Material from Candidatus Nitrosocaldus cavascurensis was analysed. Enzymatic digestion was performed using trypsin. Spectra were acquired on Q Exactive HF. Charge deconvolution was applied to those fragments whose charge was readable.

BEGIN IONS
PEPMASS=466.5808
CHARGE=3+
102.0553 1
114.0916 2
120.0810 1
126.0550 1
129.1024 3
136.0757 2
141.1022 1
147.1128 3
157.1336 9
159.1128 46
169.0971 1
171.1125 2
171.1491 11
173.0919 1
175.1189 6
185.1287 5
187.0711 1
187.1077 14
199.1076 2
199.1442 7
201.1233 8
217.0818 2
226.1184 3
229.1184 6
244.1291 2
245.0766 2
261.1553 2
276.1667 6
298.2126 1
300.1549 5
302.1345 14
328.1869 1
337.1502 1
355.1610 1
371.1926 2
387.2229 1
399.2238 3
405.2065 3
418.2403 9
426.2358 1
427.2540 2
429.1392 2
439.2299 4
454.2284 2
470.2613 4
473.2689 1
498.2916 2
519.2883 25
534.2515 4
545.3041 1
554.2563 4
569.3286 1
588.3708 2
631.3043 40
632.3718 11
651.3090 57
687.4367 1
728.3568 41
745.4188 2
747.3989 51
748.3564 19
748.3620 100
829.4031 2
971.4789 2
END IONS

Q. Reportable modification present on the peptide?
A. No modification to report.

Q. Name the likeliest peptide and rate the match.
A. VVVEAATPPEETR
Conf.: near certain, 99%
Competing matches: none in contention

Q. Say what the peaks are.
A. 102.0553: immonium E, 171.1491: a2, 175.1189: y1, 199.1442: b2, 226.1184: AAT-H2O internal, 244.1291: AAT internal, 276.1667: y2, 298.2126: b3, 300.1549: VEA internal, 328.1869: VVE internal, 371.1926: VEAA internal, 399.2238: VVEA internal, 405.2065: y3, 427.2540: b4, 498.2916: b5, 534.2515: y4, 569.3286: b6, 631.3043: y5, 728.3568: y6, 829.4031: y7, 971.4789: y9